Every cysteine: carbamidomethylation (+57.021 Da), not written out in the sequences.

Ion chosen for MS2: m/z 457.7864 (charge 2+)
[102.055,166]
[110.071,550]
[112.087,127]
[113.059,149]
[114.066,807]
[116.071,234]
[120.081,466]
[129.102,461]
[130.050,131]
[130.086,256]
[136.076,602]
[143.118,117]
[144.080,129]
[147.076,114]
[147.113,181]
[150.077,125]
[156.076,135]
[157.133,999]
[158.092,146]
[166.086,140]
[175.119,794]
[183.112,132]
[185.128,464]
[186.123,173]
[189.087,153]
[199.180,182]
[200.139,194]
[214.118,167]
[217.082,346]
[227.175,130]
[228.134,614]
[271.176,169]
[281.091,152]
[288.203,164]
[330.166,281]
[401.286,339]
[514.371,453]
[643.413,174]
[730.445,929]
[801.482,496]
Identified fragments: 157.133 -> a2; 730.445 -> y6; 175.119 -> y1; 801.482 -> y7; 185.128 -> b2; 514.371 -> y4; 217.082 -> internal SE; 401.286 -> y3; 330.166 -> internal SEI; 199.180 -> internal II-CO; 643.413 -> y5; 271.176 -> y2-NH3; 102.055 -> imm(E); 288.203 -> y2; 189.087 -> internal SE-CO; 158.092 -> y1-NH3; 227.175 -> internal II; 112.087 -> imm(R-NH3)
Proposed sequence: LASEIIIR (high)
Elemental formula: C41H75N11O12
Calculated monoisotopic mass: 913.5597 Da
Error: -1.6 ppm
Intensity explained: 52%
Bonds covered: 7 of 7
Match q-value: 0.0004
Source protein: Uromodulin (Umod, P27590)
Location: 411-418
Organism: Rattus norvegicus
Precursor neutral mass: 913.558 Da
Termini: one end was not made by the enzyme
Stretches of unproven order: none

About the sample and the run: Sample: Rattus norvegicus. The sample: method: nanoLC-MS/MS, data-dependent acquisition, label-free. The enzyme used for digestion was trypsin.